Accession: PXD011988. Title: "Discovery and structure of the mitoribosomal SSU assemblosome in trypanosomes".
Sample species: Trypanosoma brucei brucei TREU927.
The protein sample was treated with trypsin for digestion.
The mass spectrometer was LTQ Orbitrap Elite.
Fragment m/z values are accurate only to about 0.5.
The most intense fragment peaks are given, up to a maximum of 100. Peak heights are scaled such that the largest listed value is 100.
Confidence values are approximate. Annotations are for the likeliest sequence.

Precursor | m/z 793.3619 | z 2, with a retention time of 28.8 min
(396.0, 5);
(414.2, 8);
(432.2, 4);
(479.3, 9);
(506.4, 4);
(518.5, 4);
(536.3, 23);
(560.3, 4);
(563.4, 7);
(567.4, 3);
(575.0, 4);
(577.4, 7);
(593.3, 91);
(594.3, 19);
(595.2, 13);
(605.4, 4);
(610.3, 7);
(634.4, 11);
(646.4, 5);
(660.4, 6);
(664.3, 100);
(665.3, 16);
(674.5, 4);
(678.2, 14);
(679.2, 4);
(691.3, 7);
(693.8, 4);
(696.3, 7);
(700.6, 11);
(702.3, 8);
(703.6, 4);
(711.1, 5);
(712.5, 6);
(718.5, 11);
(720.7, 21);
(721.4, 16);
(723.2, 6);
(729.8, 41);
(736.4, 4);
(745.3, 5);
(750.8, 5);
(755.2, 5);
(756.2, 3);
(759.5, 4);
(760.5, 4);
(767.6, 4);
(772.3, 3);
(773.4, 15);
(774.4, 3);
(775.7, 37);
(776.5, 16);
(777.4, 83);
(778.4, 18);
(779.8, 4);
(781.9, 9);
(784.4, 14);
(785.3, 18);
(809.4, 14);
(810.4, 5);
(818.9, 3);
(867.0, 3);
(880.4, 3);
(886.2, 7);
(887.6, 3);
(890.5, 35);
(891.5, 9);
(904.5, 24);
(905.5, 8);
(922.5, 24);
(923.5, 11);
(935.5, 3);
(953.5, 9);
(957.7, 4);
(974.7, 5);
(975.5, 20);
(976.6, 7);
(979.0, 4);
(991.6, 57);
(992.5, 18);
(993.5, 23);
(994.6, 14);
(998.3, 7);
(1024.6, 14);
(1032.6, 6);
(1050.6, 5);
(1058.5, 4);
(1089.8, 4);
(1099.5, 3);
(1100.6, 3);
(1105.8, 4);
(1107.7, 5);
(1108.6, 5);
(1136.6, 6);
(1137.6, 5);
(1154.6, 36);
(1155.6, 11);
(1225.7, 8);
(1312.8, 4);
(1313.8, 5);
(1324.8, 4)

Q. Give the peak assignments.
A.
- 414.2: b5-H2O
- 432.2: b5
- 479.3: y4
- 536.3: y5
- 593.3: y6
- 594.3: y6 isotope
- 646.4: y7-H2O
- 664.3: y7
- 665.3: y7 isotope
- 678.2: b7-H2O
- 679.2: b7-H2O isotope
- 696.3: b7
- 700.6: y14++
- 759.5: y8-H2O
- 777.4: y8
- 778.4: y8 isotope
- 784.4: precursor-H2O++
- 809.4: b8
- 810.4: b8 isotope
- 890.5: y9
- 891.5: y9 isotope
- 904.5: b9-H2O
- 905.5: b9-H2O isotope
- 922.5: b9
- 923.5: b9 isotope
- 975.5: b10-H2O
- 976.6: b10-H2O isotope
- 991.6: y10
- 992.5: y10 isotope
- 993.5: b10
- 994.6: b10 isotope
- 1032.6: b11-H2O
- 1050.6: b11
- 1107.7: b12
- 1108.6: b12 isotope
- 1154.6: y11
- 1155.6: y11 isotope
- 1225.7: y12

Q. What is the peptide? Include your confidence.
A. ADSSAYTIIAGGGC(cam)DK (confidence 0.99)

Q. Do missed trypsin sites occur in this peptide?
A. No, none.

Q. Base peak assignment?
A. The ion y7 gives the peak at m/z 664.3; it corresponds to the last 7 residues (AGGGCDK), charge 1+.

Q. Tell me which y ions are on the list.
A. y4, y5, y6, y7, y8, y9, y10, y11, y12 and y14.

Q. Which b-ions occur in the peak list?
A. b5, b7, b8, b9, b10, b11 and b12.